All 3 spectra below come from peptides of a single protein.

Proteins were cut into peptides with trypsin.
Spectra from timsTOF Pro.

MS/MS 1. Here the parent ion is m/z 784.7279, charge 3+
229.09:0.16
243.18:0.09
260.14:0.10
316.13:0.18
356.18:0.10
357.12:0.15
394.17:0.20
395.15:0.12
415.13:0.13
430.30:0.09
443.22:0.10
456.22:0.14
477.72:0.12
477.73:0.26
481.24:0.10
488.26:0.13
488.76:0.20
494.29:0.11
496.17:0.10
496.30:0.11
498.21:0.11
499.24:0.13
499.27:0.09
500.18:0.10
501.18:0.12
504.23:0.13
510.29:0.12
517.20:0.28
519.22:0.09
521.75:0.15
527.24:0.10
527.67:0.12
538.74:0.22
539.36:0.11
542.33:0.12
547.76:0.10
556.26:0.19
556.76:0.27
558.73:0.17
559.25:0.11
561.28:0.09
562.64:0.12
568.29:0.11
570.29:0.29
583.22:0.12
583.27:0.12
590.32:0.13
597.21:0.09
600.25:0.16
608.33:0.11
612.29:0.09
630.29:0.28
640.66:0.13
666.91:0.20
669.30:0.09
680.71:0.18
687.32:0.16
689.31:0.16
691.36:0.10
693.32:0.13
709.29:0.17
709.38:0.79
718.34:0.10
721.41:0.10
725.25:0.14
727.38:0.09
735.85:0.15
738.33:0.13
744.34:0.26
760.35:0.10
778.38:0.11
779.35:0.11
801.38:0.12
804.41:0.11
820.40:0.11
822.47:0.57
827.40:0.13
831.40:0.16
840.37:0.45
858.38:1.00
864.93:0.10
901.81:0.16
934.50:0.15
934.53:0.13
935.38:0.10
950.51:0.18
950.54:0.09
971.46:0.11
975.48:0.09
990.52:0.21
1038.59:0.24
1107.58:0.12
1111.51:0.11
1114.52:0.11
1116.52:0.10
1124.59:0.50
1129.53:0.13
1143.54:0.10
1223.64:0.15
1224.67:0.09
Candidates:
* QC[Carbamidomethyl]IDLGGNLASVSSQLTNSFLK, probability 99%
Explained peaks: internal GGN (229.09) | y4 (494.29) | b4-NH3 (500.18) | b4 (517.20) | y5-H2O (590.32) | y5 (608.33) | b5-H2O (612.29) | b5 (630.29) | b6-H2O (669.30) | b6 (687.32) | y13 2+ (691.36) | y6 (709.38) | b7 (744.34) | y7 (822.47) | b8-H2O (840.37) | b8 (858.38) | y8 (950.54) | b9 (971.46) | y10-NH3 (1107.58) | b11-H2O (1111.51) | y10 (1124.59) | b11 (1129.53) | y11 (1223.64)

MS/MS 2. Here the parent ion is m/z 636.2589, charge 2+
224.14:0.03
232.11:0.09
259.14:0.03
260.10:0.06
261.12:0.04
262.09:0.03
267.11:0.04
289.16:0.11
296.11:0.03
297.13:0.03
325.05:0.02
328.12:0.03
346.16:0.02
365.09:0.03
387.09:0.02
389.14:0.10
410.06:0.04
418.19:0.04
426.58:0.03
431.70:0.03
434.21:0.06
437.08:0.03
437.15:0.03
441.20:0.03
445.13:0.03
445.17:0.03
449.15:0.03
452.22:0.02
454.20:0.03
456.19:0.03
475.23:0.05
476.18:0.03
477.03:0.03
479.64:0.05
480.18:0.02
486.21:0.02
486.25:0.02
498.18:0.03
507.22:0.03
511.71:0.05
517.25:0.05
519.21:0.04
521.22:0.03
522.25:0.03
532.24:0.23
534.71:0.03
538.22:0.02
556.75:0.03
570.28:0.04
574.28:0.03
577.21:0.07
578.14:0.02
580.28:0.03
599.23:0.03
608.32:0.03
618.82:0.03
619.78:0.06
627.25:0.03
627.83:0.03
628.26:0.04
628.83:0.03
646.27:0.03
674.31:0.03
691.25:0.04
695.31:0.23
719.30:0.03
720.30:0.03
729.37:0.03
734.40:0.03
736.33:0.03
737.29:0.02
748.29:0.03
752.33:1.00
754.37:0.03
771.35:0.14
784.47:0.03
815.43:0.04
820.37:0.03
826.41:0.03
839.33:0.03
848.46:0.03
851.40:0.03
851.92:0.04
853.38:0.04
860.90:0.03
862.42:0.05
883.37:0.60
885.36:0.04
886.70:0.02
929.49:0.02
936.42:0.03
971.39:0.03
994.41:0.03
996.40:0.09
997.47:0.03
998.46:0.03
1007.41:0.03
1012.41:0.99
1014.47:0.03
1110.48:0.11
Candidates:
* C[Carbamidomethyl]VEMGYGGENR, probability 99%
Explained peaks: a2 (232.11) | b2 (260.10) | y2 (289.16) | b3 (389.14) | y4 (475.23) | y5 (532.24) | b5 (577.21) | prec-H2O 2+ (627.25) | y6 (695.31) | y7 (752.33) | y8 (883.37) | y9-H2O (994.41) | y9 (1012.41)

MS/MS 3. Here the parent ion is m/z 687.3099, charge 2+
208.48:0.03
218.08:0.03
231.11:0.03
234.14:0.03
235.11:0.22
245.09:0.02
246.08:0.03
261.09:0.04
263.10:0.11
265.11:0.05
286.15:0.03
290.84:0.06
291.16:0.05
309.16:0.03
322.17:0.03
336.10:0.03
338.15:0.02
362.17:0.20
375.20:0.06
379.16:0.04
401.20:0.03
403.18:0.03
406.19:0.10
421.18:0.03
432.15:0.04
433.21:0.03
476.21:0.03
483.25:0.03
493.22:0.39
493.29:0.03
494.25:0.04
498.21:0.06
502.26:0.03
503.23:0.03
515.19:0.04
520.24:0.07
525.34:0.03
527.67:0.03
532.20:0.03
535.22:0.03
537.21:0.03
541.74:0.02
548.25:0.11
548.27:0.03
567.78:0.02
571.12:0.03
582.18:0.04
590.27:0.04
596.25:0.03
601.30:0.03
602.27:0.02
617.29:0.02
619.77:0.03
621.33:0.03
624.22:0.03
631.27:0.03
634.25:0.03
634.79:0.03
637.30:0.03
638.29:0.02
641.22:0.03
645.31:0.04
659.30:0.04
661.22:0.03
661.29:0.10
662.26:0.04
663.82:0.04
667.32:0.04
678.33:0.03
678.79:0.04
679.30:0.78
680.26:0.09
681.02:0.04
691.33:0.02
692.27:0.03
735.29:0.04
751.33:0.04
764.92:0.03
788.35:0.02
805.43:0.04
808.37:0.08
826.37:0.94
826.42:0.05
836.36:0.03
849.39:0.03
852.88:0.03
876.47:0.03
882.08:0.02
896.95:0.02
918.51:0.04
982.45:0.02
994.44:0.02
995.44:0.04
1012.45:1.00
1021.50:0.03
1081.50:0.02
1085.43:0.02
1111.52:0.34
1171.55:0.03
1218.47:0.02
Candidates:
* DFVWFWSDGSK, probability 99%
Explained peaks: y2 (234.14) | a2 (235.11) | b2-H2O (245.09) | b2 (263.10) | internal VW (286.15) | y3 (291.16) | b3 (362.17) | internal FWS-H2O (403.18) | y4 (406.19) | internal FWS (421.18) | y5 (493.22) | y8-NH3 2+ (498.21) | internal WFW (520.24) | b4 (548.25) | y6-H2O (661.29) | y6-NH3 (662.26) | prec-NH3 2+ (678.79) | y6 (679.30) | y7-H2O (808.37) | y7 (826.37) | y8-H2O (994.44) | y8 (1012.45) | y9 (1111.52)

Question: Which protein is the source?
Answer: Ladderlectin-like (LOC113109951, A0A6P6Q8A0, Carassius auratus).

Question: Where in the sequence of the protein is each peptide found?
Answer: QCIDLGGNLASVSSQLTNSFLK (56-77), DFVWFWSDGSK (100-110), CVEMGYGGENR (130-140).

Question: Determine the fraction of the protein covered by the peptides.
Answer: covered=44; length=162 residues; coverage=27%